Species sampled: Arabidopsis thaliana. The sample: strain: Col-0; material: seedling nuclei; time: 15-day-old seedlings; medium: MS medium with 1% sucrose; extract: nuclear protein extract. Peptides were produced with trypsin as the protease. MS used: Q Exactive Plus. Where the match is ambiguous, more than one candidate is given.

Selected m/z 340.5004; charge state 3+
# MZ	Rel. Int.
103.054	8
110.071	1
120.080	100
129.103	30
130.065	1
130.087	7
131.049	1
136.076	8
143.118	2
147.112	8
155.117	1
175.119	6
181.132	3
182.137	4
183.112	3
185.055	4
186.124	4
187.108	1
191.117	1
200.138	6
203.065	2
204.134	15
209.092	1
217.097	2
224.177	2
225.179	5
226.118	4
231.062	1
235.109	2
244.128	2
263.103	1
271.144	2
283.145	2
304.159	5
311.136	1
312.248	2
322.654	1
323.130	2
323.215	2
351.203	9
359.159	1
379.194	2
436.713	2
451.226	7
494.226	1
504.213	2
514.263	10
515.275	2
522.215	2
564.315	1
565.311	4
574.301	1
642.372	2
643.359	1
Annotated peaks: 147.112 (y1 +K), 204.134 (y2 +G), 351.203 (y3 +F), 514.263 (y4 +Y), 642.372 (y5 +K), 379.194 (y6²⁺ +D), 436.713 (y7²⁺ +D), 263.103 (b2 +FD), 129.103 (y1-H2O), 130.087 (y1-NH3), 186.124 (y2-H2O), 187.108 (y2-NH3), 235.109 (a2), 203.065 (internal DD-CO), 231.062 (internal DD), 244.128 (internal DK), 359.159 (internal DDK), 120.080 (Imm-F), 136.076 (Imm-Y)
Peptide: FDDKYFGK, firm
PTMs: none
Molecular formula: C49H66N10O14
Calculated monoisotopic mass: 1018.4760 Da
Precursor error: +3.3 ppm
Stretches of unproven order: none